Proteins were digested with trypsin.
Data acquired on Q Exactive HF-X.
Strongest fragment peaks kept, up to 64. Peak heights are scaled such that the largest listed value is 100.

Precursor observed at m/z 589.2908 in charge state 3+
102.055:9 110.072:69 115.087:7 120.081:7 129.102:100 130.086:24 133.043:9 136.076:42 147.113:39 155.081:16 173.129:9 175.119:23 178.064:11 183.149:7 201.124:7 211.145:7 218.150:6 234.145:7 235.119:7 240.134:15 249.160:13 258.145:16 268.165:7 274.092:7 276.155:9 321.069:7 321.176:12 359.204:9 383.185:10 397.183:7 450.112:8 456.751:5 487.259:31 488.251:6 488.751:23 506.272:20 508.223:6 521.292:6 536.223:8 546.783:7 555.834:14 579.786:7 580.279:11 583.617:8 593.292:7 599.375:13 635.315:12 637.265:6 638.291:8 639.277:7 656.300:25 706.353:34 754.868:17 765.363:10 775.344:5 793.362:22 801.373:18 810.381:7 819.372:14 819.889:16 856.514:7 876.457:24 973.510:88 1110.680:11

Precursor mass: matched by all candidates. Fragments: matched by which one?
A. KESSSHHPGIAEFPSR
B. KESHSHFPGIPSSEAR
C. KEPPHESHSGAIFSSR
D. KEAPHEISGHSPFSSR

KESSSHHPGIAEFPSR, labeled A.

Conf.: 99%
Assignments: 102.055 imm. E, 110.072 imm. H, 120.081 imm. F, 155.081 PG internal, 175.119 y1, 235.119 HP internal, 240.134 b2-H2O, 258.145 b2, 268.165 PGI internal, 359.204 y3, 397.183 b7++, 487.259 y9++, 506.272 y4, 546.783 y10-H2O++, 583.617 precursor-NH3+++, 635.315 y5, 638.291 b6-H2O, 639.277 b6-NH3, 656.300 b6, 706.353 y6, 754.868 y14++, 765.363 a7, 775.344 b7-H2O, 793.362 b7, 810.381 y15-H2O++, 876.457 y8, 973.510 y9